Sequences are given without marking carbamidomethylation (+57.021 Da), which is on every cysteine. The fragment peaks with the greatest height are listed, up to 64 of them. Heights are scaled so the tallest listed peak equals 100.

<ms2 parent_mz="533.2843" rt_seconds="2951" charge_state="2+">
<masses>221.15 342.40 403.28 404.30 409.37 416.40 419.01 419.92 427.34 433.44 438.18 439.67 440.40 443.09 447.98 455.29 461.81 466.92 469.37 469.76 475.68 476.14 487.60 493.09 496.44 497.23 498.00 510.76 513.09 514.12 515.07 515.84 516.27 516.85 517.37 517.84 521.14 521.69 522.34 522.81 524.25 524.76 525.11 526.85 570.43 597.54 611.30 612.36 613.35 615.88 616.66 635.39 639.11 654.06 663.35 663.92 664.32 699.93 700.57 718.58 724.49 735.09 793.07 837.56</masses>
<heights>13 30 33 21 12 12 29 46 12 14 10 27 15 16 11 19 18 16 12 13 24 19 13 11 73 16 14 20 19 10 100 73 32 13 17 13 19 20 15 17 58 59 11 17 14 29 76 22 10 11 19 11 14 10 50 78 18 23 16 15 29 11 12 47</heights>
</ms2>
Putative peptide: IDLIDSYAR
Posterior probability: 0.99
Chemical formula: C47H76N12O16
Calculated mass: 1064.5502 Da
Precursor error: +3.6 ppm
Share of listed intensity explained: 24%
Interpreted peaks: 342.40 [b3], 409.37 [y3], 455.29 [b4], 496.44 [y4], 524.76 [p-H2O^2+], 570.43 [b5], 611.30 [y5], 612.36 [y5 iso1], 724.49 [y6], 837.56 [y7]

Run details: The sample was obtained from Arabidopsis thaliana. Experimental condition: strain: Col-0; material: seedlings; time: 12 days growth; extract: Strep-Tactin affinity purification of TST-AGO1 complexes. Protein cleavage by trypsin. Instrument: Orbitrap Fusion, CID. Fragment masses are of low resolution, good to about 0.5 m/z.